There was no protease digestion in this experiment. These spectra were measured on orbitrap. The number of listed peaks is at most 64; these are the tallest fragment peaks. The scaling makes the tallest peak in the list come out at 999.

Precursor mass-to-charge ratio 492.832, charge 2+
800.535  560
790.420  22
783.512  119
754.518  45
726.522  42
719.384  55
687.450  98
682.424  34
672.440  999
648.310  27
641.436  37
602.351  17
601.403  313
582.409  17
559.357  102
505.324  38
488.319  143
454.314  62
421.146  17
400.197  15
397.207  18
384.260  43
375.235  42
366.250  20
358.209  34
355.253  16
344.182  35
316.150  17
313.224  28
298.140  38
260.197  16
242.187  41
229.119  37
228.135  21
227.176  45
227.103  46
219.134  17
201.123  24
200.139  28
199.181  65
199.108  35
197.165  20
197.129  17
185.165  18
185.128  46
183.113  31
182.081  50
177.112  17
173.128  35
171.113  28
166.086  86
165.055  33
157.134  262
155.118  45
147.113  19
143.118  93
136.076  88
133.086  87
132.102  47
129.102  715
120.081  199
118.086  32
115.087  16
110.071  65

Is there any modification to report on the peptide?
Negative.

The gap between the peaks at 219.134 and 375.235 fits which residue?
Gap: 156.101 | Match: arginine (R) | Residue mass: 156.101

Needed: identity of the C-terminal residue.
It is leucine or isoleucine (L/I).

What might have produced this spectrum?
  ALKALLRSL: 99%

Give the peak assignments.
132.102 is y1 +L, 219.134 is y2 +S, 375.235 is y3 +R, 488.319 is y4 +L, 601.403 is y5 +L, 672.440 is y6 +A, 800.535 is y7 +K, 185.128 is b2 +AL, 313.224 is b3 +K, 384.260 is b4 +A, 201.123 is y2-H2O, 358.209 is y3-NH3, 783.512 is y7-NH3, 366.250 is b4-H2O, 157.134 is a2, 199.181 is internal LL-CO, 200.139 is internal KA, 227.176 is internal LL, 242.187 is internal LK, 454.314 is internal ALLR

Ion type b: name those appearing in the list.
b2, b3 and b4.

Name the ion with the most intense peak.
m/z 672.440: y6, the last 6 residues (ALLRSL), charge 1+.